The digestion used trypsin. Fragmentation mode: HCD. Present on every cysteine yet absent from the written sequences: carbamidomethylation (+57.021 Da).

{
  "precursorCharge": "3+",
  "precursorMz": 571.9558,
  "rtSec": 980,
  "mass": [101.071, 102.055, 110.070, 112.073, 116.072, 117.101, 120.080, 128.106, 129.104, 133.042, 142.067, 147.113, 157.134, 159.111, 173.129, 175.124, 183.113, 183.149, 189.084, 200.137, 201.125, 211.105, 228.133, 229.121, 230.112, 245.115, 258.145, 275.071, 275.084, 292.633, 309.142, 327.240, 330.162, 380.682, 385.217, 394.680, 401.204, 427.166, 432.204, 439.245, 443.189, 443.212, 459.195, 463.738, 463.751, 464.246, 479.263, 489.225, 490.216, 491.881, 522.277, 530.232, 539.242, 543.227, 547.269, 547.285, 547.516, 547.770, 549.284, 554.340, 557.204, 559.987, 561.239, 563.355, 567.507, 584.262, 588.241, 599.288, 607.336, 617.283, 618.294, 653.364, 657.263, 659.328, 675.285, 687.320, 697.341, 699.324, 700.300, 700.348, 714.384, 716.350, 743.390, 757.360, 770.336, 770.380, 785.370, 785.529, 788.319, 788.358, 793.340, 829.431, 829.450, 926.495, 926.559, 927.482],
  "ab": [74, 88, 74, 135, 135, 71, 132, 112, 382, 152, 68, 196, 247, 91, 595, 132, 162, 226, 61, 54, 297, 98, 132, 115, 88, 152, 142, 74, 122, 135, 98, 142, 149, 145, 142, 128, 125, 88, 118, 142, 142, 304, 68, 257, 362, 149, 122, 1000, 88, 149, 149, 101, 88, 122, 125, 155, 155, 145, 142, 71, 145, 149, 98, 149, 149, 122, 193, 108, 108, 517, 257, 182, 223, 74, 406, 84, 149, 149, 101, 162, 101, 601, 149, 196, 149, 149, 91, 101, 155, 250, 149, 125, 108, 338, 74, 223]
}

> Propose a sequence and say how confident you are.
* TVEACNLPIVQGPCR | very strong

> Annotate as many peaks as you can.
489.225: y4
716.350: y6
173.129: a2
617.283: y5
675.285: b6
463.751: y8^2
926.495: y8
201.125: b2
788.358: b7
657.263: b6-18
757.360: y13^2
183.113: b2-18
133.042: imm. C(cam)
245.115: y4^2
330.162: b3
699.324: y6-17
770.336: b7-18
401.204: b4
829.431: y7
543.227: b5-18
432.204: y3
309.142: y5^2
561.239: b5
102.055: imm. E
101.071: imm. Q

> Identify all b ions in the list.
b2, b3, b4, b5, b6 and b7.

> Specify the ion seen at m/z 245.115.
m/z 245.115 is due to y4^2, that is, the last 4 residues (GPCR), charge 2+.

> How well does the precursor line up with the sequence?
A theoretical m/z of 571.9519 puts the error at +6.9 ppm.